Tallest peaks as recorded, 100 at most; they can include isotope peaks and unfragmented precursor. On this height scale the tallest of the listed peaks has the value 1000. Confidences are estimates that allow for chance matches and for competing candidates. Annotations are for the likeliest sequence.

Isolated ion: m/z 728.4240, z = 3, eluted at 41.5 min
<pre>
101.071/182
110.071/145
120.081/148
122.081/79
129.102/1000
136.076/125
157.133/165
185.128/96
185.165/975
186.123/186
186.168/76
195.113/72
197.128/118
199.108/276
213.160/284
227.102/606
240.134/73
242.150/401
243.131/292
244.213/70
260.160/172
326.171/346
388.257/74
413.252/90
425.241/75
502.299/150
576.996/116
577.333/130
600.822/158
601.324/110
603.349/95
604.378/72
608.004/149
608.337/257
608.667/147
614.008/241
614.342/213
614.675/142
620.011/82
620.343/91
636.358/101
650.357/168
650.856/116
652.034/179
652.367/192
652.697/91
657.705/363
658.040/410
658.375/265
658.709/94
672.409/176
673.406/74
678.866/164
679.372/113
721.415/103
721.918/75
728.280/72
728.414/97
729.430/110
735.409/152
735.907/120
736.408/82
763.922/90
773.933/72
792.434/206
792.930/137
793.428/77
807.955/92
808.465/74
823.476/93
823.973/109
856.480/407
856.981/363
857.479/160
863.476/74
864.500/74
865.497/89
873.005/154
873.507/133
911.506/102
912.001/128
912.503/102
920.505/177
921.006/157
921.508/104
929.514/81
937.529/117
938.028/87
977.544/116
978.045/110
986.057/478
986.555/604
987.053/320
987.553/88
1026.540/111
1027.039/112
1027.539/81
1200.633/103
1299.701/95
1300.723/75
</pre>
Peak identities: 101.071 (imm(Q)); 120.081 (imm(F)); 185.165 (a2); 186.168 (a2 M+1); 213.160 (b2); 242.150 (y2-H2O); 243.131 (y2-NH3); 260.160 (y2); 326.171 (PEV internal); 388.257 (y3); 425.241 (PEVV internal); 502.299 (y5); 657.705 (y18+++); 658.040 (y18+++ M+1); 658.375 (y18+++ M+2); 658.709 (y18+++ M+3); 672.409 (y7); 773.933 (y14++); 823.476 (y15++); 823.973 (y15++ M+1); 864.500 (y16-NH3++); 873.005 (y16++); 873.507 (y16++ M+1); 937.529 (y17++); 938.028 (y17++ M+1); 977.544 (y18-NH3++); 978.045 (y18-NH3++ M+1); 986.057 (y18++); 986.555 (y18++ M+1); 987.053 (y18++ M+2); 987.553 (y18++ M+3)
ID: VLPEVVKRSFQEVGLGGKQL - 0.99
Elemental formula: C99H167N27O28
Calculated mass: 2182.2474 Da
Share of listed intensity explained: 41%
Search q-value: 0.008
From protein: Uncharacterized protein LOC103507066 isoform X1 (LOC103507066, A0A1S3CXA8)
Residues: 75-94
Taxon: Diaphorina citri

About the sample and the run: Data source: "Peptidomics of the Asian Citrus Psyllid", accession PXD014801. Sample: Diaphorina citri. Digestion protocol: none (no protease). Mass spectrometer: Orbitrap Fusion Lumos.